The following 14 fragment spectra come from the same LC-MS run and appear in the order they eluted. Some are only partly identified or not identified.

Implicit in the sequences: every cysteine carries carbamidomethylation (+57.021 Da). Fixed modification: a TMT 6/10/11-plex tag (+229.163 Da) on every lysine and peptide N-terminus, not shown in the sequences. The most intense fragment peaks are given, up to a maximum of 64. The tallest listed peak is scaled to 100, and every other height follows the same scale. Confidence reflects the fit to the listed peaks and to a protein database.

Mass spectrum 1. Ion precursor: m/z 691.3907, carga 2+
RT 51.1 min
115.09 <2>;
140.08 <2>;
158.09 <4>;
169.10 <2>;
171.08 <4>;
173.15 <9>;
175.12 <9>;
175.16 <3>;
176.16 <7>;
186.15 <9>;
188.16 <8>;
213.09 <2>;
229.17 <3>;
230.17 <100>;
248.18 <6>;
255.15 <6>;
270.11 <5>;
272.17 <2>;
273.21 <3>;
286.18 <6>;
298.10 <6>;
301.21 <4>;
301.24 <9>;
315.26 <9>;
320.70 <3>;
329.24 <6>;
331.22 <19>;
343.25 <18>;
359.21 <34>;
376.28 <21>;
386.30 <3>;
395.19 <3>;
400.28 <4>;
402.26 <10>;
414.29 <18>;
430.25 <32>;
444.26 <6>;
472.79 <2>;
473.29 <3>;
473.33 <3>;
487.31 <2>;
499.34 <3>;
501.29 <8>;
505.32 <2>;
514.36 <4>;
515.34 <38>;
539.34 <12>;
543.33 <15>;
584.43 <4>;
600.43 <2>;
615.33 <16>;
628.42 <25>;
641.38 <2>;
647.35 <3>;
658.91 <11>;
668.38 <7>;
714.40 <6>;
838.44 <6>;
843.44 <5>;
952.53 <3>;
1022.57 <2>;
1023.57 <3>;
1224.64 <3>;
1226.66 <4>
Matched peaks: y1 +R (175.12), y2 +P (272.17), y4 +TA (444.26), y8 (838.44), y10 +AL (1022.57), b1 +E (359.21), b2 +A (430.25), b3 +L (543.33), y1-NH3 (158.09), y2-NH3 (255.15), a1 (331.22), a2 (402.26), a3 (515.34), int(PPAE) (395.19), whole tag (230.17), y10 13C (1023.57)
Possible peptides:
1. EALPPAETAPR selected as M+1 [confident, 99%]
Mods: only the fixed ones
Chemical formula: C58[13C]4H102N15[15N]O19
Neutral mass: 1380.767 Da (M+1 peak)

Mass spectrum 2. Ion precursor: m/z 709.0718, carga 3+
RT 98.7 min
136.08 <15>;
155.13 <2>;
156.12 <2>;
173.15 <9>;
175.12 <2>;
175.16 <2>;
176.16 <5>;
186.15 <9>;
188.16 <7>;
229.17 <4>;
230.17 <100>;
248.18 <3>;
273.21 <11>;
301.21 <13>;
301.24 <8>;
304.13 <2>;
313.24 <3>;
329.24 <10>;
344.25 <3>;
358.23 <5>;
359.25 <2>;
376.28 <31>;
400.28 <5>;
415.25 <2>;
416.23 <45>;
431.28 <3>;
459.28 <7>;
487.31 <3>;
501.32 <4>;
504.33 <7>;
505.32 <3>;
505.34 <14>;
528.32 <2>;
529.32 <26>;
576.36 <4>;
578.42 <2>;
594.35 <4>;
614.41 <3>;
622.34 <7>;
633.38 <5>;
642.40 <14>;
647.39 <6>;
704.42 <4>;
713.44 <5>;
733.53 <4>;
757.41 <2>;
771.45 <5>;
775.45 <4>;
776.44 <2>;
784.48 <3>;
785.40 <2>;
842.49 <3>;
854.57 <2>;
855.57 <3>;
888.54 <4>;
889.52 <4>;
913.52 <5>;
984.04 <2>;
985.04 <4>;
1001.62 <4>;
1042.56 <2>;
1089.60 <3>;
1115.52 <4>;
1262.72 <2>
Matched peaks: y1 +K (376.28), y2 +K (733.53), y4++ +YI (505.34), b1 +A (301.21), b2 +G (358.23), b3 +T (459.28), b4 +Y (622.34), b5 +Y (785.40), b8 +QSD (1115.52), y1-NH3 (359.25), a1 (273.21), a3 (431.28), a4 (594.35), a5 (757.41), immonium Y (136.08), whole tag (230.17)
Possible peptides:
1. AGTYYQSDYIKK selected as M+1 [confident, 99%]
Mods: only the fixed ones
Chemical formula: C90[13C]12H157N18[15N]3O27
Taxon: Emiliania huxleyi
Neutral mass: 2124.194 Da (M+1 peak)

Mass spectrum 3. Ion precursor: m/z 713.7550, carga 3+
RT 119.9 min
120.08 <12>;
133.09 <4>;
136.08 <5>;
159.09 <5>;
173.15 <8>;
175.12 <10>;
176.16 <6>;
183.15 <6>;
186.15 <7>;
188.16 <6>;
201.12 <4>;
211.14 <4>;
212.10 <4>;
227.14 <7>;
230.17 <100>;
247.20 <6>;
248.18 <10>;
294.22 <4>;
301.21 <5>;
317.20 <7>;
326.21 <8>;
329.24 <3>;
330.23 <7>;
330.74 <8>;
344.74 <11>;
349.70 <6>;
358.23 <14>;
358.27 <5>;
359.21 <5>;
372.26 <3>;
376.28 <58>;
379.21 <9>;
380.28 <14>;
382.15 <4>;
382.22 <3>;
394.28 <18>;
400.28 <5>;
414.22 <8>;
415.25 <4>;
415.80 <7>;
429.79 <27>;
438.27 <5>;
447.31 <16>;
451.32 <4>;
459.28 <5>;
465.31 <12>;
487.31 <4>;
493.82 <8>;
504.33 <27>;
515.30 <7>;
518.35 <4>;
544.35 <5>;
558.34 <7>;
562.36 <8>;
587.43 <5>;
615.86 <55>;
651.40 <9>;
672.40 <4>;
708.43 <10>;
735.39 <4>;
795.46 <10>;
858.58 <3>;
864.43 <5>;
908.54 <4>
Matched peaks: y1 +K (376.28), y2 +A (447.31), y3 +G (504.33), y4 +F (651.40), y4++ (326.21), y5 +G (708.43), y6 +S (795.46), y7 +L (908.54), b1 +K (587.43), b1++ (294.22), b2++ +T (344.74), b3++ +V (394.28), b4 +A (858.58), b4++ (429.79), b5++ +A (465.31), b6++ +G (493.82), b7++ +E (558.34), b8++ +D (615.86), b9++ +L (672.40), y1-H2O (358.27), y3-NH3 (487.31), int(TV) (201.12), immonium F (120.08), whole tag (230.17)
Possible peptides:
1. KTVAAGEDLSGFGAK selected as M+1 [confident, 99%]
Mods: only the fixed ones
Chemical formula: C87[13C]12H163N20[15N]3O28
Taxon: Emiliania huxleyi
Neutral mass: 2138.243 Da (M+1 peak)

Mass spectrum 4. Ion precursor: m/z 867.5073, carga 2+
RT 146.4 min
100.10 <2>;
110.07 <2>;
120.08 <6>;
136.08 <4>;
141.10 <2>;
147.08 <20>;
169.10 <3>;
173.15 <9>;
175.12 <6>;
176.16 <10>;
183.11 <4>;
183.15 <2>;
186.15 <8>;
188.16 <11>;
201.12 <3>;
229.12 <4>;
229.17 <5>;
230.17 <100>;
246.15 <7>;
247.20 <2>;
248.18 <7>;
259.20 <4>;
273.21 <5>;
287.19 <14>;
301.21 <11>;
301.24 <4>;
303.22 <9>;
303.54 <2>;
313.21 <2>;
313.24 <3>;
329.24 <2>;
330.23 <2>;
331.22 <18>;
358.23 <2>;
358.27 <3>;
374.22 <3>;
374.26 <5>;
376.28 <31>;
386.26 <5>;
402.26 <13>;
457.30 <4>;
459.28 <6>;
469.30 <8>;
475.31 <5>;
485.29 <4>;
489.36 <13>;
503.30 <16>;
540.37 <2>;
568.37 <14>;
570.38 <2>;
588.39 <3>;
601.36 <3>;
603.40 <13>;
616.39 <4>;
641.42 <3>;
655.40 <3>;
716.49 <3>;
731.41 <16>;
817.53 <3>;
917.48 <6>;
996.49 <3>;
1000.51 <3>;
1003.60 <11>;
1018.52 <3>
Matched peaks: y1 +K (376.28), y2 +L (489.36), y3 +N (603.40), y4 +I (716.49), y5 +T (817.53), y7 +GE (1003.60), b1 +T (331.22), b2 +A (402.26), b3 +T (503.30), b4 +L (616.39), b5 +D (731.41), b7 +GE (917.48), b8 +T (1018.52), y1-H2O (358.27), b3-H2O (485.29), b8-H2O (1000.51), a1 (303.22), a2 (374.26), a3 (475.31), a4 (588.39), whole tag (230.17)
Possible peptides:
1. TATLDGETINLK [confident, 99%]
Mods: only the fixed ones
Chemical formula: C70[13C]8H134N16[15N]2O25
Neutral mass: 1733.000 Da

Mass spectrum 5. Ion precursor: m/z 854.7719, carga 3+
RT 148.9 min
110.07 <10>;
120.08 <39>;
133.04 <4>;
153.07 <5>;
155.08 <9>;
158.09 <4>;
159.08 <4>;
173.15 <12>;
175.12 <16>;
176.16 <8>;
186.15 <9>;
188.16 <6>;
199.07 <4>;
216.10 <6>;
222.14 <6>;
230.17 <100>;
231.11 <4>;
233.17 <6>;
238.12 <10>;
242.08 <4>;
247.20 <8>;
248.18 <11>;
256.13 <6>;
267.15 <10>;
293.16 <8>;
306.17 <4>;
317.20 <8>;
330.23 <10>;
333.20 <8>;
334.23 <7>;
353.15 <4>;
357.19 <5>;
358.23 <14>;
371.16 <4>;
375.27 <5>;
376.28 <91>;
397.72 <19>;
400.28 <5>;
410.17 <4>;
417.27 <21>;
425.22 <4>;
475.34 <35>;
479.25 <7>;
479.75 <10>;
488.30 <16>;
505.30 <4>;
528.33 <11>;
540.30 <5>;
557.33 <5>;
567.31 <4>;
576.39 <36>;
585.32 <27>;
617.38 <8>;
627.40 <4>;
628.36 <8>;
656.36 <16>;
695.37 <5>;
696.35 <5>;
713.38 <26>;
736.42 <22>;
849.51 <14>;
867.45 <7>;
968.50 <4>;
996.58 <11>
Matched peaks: no assignments
Possible peptides: unknown
Neutral mass: 2561.294 Da

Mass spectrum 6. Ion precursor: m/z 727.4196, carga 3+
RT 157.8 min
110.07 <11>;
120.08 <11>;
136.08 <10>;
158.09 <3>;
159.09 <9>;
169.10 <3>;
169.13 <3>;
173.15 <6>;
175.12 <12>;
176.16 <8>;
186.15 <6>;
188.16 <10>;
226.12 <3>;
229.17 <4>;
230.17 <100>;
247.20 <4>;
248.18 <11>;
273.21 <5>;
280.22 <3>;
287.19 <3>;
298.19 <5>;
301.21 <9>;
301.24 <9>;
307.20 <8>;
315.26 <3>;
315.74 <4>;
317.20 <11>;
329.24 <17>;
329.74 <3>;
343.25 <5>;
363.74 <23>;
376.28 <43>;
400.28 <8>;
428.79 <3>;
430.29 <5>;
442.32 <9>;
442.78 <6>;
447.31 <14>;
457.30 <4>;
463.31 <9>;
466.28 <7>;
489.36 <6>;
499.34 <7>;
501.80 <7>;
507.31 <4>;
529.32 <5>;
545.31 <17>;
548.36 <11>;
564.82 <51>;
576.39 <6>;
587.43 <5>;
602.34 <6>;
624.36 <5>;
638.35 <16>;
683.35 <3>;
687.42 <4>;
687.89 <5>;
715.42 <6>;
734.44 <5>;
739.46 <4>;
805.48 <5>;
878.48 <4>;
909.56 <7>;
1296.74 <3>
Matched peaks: y1 +K (376.28), y2 +A (447.31), y3 +T (548.36), y4 +W (734.44), y5 +A (805.48), b1 +K (587.43), b2++ +A (329.74), b4++ +PE (442.78), b5++ +E (507.31), b6++ +D (564.82), b7++ +F (638.35), b8++ +V (687.89), y2-NH3 (430.29), immonium F (120.08), immonium W (159.09), whole tag (230.17)
Possible peptides:
1. KAPEEDFVAWTAK selected as M+1 [confident, 99%]
Mods: only the fixed ones
Chemical formula: C93[13C]12H162N19[15N]3O27
Taxon: Emiliania huxleyi
Neutral mass: 2179.237 Da (M+1 peak)

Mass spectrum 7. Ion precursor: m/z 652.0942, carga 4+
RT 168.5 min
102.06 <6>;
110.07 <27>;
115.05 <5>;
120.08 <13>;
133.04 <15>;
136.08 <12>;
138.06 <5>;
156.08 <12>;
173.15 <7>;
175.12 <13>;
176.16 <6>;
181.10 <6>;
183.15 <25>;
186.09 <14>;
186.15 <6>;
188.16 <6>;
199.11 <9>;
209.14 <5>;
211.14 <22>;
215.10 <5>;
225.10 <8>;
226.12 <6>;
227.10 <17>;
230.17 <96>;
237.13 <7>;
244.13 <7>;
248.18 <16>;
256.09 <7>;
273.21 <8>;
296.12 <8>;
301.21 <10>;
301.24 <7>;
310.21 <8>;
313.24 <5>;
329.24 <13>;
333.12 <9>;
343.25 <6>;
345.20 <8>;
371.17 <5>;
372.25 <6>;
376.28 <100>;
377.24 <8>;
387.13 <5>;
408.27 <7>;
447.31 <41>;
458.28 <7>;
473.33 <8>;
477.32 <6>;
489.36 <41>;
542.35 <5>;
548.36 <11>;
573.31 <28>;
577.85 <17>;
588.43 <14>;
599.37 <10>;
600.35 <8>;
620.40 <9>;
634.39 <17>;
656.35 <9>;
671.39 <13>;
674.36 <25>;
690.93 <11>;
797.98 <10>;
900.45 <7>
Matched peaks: y1 +K (376.28), y2 +A (447.31), y3 +T (548.36), b1 +V (329.24), b2 +E (458.28), b3 +D (573.31), b4 +T (674.36), b6 +PE (900.45), b4-H2O (656.35), a1 (301.24), int(PLV) (310.21), int(CPL) (371.17), int(PEC) (387.13), immonium E (102.06), immonium C(cam) (133.04), whole tag (230.17)
Possible peptides:
1. VEDTPECPLVVDASVESTAK selected as M+1 [fairly confident, 90%]
Mods: only the fixed ones
Chemical formula: C106[13C]8H188N24[15N]2O40S
Neutral mass: 2604.348 Da (M+1 peak)

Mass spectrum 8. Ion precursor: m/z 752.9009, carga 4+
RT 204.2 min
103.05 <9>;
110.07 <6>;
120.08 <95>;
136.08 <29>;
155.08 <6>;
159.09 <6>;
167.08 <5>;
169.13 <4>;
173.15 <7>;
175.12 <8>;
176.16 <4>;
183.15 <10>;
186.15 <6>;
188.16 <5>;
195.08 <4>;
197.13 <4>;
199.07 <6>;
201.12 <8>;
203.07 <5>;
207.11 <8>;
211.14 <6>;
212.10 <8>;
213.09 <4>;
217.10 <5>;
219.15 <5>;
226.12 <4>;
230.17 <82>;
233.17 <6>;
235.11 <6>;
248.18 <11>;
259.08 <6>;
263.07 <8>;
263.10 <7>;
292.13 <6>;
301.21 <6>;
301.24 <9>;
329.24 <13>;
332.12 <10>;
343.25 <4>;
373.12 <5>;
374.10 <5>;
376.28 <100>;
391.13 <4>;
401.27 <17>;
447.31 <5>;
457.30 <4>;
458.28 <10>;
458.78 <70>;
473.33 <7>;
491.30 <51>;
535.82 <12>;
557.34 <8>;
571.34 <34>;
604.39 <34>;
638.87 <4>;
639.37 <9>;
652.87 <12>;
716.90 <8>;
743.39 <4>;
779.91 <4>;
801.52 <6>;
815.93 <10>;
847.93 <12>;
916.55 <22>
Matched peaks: y1 +K (376.28), y2 +D (491.30), y3 +I (604.39), b1 +V (329.24), b3 +KD (801.52), b3++ (401.27), b4 +D (916.55), b4++ (458.78), b6++ +PG (535.82), b7++ +A (571.34), b8++ +Y (652.87), b9++ +Q (716.90), b11++ +M[Oxidation]D (847.93), a1 (301.24), int(PG) (155.08), int(DS) (203.07), int(AY-CO) (207.11), int(DP) (213.09), int(PGA) (226.12), int(AY) (235.11), int(M[Oxidation]D) (263.07), int(FD) (263.10), int(YQ) (292.13), int(QM[Oxidation]D) (391.13), immonium F (120.08), immonium Y (136.08), whole tag (230.17)
Possible peptides:
1. VKDDPGAYQM[Oxidation]DLVFDSFIDK selected as M+2 [confident, 99%]
Mods: oxidation on M10
Chemical formula: C128[13C]12H215N26[15N]3O41S
Neutral mass: 3007.574 Da (M+2 peak)

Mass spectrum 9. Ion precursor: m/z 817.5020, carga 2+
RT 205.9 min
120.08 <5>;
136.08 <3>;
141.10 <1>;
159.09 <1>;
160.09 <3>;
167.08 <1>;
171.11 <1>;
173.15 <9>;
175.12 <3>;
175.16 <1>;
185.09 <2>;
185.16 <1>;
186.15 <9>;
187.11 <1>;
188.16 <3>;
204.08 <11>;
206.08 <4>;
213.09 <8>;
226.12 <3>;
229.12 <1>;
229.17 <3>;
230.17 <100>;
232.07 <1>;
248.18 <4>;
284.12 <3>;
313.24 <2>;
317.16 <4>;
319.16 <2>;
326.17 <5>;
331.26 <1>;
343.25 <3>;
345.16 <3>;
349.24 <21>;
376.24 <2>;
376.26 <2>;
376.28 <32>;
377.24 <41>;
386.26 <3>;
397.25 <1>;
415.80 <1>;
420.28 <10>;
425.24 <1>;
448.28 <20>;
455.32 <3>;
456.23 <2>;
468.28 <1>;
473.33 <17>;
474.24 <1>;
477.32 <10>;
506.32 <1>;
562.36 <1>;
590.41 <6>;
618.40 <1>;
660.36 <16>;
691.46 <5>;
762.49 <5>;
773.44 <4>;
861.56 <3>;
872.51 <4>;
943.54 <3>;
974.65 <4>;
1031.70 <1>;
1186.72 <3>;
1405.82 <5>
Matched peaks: y1 +K (376.28), y2 +T (477.32), y3 +L (590.41), y4 +T (691.46), y5 +A (762.49), y6 +V (861.56), y7 +L (974.65), y9 +PD (1186.72), b1 +F (377.24), b2 +A (448.28), b4 +PD (660.36), b5 +L (773.44), b6 +V (872.51), b7 +A (943.54), a1 (349.24), a2 (420.28), int(VA) (171.11), int(PD-CO) (185.09), int(PD) (213.09), int(DL) (229.12), int(APD) (284.12), int(PDL) (326.17), int(PDLV) (425.24), immonium F (120.08), whole tag (230.17)
Possible peptides:
1. FAPDLVATLTK [confident, 99%]
Mods: only the fixed ones
Chemical formula: C71[13C]8H130N14[15N]2O20
Neutral mass: 1632.989 Da

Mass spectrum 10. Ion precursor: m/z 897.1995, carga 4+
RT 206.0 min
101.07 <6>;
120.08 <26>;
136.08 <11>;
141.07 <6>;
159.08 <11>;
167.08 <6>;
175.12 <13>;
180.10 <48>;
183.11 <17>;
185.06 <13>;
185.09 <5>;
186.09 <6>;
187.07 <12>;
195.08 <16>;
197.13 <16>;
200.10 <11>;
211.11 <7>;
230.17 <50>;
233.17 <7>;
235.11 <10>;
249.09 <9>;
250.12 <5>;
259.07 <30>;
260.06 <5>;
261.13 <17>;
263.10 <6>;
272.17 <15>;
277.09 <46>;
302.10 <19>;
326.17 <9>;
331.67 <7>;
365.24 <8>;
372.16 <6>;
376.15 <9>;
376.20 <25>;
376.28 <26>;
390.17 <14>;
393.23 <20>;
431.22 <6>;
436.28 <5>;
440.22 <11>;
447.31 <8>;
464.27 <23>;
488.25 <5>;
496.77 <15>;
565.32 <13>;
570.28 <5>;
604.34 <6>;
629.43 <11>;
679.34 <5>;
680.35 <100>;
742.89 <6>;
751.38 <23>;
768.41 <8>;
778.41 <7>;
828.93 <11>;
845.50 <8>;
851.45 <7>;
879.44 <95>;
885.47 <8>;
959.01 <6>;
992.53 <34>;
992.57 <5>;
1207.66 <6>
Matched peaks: y1 +R (175.12), y2 +P (272.17), y3 +K (629.43), y5 +SE (845.50), y6 +F (992.57), y9 +GSA (1207.66), y9++ (604.34), y11++ +NY (742.89), y12++ +A (778.41), y13++ +T (828.93), y14++ +I (885.47), y15++ +F (959.01), b1 +Y (393.23), b2 +A (464.27), b3 +T (565.32), b4 +D (680.35), b5 +A (751.38), b6 +Q (879.44), b7 +L (992.53), a1 (365.24), a2 (436.28), a6 (851.45), int(SA-H2O) (141.07), int(SA) (159.08), int(AN) (186.09), int(DA) (187.07), int(AQ) (200.10), int(FS) (235.11), int(M[Oxidation]E-CO) (249.09), int(M[Oxidation]E-H2O) (259.07), int(LM[Oxidation]) (261.13), int(DF) (263.10), int(M[Oxidation]E) (277.09), int(DAD) (302.10), int(LM[Oxidation]E-H2O) (372.16), int(M[Oxidation]EV) (376.15), int(LM[Oxidation]E) (390.17), immonium Q (101.07), immonium F (120.08), immonium Y (136.08), whole tag (230.17)
Possible peptides:
1. YATDAQLM[Oxidation]EVDADFITANYGSAFSEKPR selected as M+1 [confident, 99%]
Mods: oxidation on M8
Chemical formula: C153[13C]8H244N36[15N]2O52S
Taxon: Emiliania huxleyi
Neutral mass: 3584.769 Da (M+1 peak)

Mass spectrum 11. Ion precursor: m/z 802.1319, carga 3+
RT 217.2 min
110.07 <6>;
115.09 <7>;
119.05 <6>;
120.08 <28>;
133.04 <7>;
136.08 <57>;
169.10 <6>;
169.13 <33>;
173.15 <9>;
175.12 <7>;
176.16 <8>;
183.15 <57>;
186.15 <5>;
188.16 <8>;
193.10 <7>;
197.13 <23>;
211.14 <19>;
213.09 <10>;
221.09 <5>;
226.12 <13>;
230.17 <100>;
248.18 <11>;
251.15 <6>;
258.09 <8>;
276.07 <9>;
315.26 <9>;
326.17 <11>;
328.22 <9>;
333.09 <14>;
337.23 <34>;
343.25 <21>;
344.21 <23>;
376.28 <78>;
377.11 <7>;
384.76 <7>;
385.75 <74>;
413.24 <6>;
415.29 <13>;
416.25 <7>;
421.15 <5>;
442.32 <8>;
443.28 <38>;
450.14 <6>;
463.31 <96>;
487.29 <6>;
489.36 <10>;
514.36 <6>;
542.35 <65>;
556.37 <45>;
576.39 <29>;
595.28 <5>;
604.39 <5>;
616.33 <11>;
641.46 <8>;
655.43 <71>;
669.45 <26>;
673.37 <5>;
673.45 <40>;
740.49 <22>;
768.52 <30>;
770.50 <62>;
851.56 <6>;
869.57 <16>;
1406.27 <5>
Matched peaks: y1 +K (376.28), y2 +S (463.31), y3 +I (576.39), y4 +P (673.45), y4++ (337.23), y5 +P (770.50), y5++ (385.75), b1 +N (344.21), b2 +V (443.28), b3 +V (542.35), b4 +L (655.43), b5 +L (768.52), b6 +T (869.57), y4-H2O++ (328.22), b6-H2O (851.56), a2 (415.29), a3 (514.36), int(LP-CO) (183.15), int(GY-CO) (193.10), int(LP) (211.14), int(GY) (221.09), int(CD) (276.07), int(CDG) (333.09), int(TCD) (377.11), immonium C(cam) (133.04), immonium Y (136.08), whole tag (230.17)
Possible peptides:
1. NVVLLTCDGYGVLPPISK selected as M+1 [confident, 99%]
Mods: only the fixed ones
Chemical formula: C104[13C]8H185N23[15N]2O30S
Taxon: Emiliania huxleyi
Neutral mass: 2403.374 Da (M+1 peak)

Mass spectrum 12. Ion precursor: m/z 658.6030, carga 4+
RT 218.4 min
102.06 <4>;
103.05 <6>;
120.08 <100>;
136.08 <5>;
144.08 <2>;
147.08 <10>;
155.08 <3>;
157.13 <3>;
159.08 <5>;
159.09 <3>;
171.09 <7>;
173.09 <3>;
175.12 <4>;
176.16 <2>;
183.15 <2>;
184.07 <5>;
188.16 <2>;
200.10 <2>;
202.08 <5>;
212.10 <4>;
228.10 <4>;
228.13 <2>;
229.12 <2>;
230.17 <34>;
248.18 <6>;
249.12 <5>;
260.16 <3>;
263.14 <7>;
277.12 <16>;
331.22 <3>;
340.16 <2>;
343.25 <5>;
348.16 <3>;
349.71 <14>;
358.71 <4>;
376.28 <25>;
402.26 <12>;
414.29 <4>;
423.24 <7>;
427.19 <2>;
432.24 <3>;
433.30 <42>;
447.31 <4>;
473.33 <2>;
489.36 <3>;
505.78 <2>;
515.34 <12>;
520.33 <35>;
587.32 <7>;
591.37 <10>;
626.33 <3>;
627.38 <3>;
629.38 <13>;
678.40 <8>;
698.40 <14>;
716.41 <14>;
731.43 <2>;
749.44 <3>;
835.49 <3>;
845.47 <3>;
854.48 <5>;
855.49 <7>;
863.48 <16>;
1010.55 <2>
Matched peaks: y1 +K (376.28), y2 +G (433.30), y3 +S (520.33), y4 +A (591.37), y5 +S (678.40), y6 +A (749.44), b1 +T (331.22), b2 +A (402.26), b3 +I (515.34), b4 +N (629.38), b5 +S (716.41), b6 +F (863.48), b7 +F (1010.55), y6-H2O (731.43), b5-H2O (698.40), b6-H2O (845.47), a6 (835.49), int(TA-H2O) (155.08), int(GT) (159.08), int(TA) (173.09), int(NS-H2O) (184.07), int(AGA) (200.10), int(NS) (202.08), int(IN) (228.13), int(FE-CO) (249.12), int(FE) (277.12), int(FEA) (348.16), immonium E (102.06), immonium F (120.08), whole tag (230.17)
Possible peptides:
1. TAINSFFEALNSGTAGAASASGK selected as M+1 [confident, 98%]
Mods: only the fixed ones
Chemical formula: C109[13C]8H186N28[15N]2O38
Neutral mass: 2630.383 Da (M+1 peak)

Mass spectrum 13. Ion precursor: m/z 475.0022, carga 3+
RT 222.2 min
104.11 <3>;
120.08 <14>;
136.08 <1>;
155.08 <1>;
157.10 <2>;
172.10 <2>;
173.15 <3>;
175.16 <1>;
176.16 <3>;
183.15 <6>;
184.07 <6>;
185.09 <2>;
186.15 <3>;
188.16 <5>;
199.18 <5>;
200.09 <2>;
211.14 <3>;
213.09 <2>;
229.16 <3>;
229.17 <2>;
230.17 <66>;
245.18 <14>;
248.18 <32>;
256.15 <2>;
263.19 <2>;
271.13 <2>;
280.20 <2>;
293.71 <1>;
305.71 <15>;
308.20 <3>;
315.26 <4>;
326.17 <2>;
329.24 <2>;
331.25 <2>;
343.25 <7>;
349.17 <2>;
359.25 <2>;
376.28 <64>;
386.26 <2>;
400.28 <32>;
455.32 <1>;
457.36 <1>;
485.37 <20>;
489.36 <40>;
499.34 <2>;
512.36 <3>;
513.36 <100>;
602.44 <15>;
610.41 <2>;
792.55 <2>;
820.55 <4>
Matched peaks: y1 +K (376.28), y2 +L (489.36), y2++ (245.18), y3 +L (602.44), y6++ +PPL (455.32), b1 +L (343.25), b2 +G (400.28), b3 +L (513.36), b4 +P (610.41), b6 +PL (820.55), y1-NH3 (359.25), a1 (315.26), a3 (485.37), a6 (792.55), int(LP-CO) (183.15), int(LP) (211.14), int(LPP) (308.20), whole tag (230.17)
Possible peptides:
1. LGLPPLLLK selected as M+1 [confident, 99%]
Mods: only the fixed ones
Chemical formula: C64[13C]8H126N12[15N]2O14
Taxon: Emiliania huxleyi
Neutral mass: 1421.985 Da (M+1 peak)

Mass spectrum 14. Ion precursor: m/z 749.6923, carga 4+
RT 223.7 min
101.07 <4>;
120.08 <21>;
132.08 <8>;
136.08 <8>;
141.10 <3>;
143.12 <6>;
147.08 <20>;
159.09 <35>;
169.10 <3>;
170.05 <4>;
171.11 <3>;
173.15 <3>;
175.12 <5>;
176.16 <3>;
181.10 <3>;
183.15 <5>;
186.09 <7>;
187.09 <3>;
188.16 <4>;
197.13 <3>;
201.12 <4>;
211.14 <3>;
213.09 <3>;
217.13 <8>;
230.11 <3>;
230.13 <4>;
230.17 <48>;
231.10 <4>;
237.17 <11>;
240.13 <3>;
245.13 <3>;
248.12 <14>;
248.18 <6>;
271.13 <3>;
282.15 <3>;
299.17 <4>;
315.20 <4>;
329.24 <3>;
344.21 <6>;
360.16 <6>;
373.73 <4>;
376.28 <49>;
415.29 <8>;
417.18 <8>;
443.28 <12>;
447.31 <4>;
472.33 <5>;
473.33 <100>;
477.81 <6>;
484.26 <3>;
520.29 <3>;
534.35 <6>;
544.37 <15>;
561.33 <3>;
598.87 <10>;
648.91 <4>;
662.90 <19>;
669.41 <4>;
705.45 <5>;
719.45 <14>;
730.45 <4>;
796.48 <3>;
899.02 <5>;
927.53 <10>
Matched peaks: y1 +K (376.28), y2 +P (473.33), y2++ (237.17), y3 +A (544.37), y4 +W (730.45), b2 +GG (344.21), b3 +V (443.28), b6++ +PGK (477.81), b7++ +I (534.35), b8++ +E (598.87), b9++ +Q (662.90), b10++ +L (719.45), b13++ +PFD (899.02), b14++ +G (927.53), a3 (415.29), int(AP-CO) (141.10), int(GI-CO) (143.12), int(AP) (169.10), int(GI) (171.11), int(LP-CO) (183.15), int(QG) (186.09), int(VP) (197.13), int(LP) (211.14), int(PF-CO) (217.13), int(PF) (245.13), int(GIQ) (299.17), int(PFD) (360.16), int(PFDG) (417.18), immonium Q (101.07), immonium F (120.08), immonium W (159.09), whole tag (230.17)
Possible peptides:
1. GGVPGKIEQLPFDGIQGLWAPK selected as M+1 [confident, 99%]
Mods: only the fixed ones
Chemical formula: C132[13C]12H227N30[15N]3O35
Taxon: Emiliania huxleyi
Neutral mass: 2994.740 Da (M+1 peak)

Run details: Organism of origin: Emiliania huxleyi. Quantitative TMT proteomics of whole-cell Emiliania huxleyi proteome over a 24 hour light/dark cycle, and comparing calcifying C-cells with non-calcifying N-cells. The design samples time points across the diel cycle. Proteins were digested with trypsin. The mass spectrometer used was Q Exactive HF, with HCD as the fragmentation method.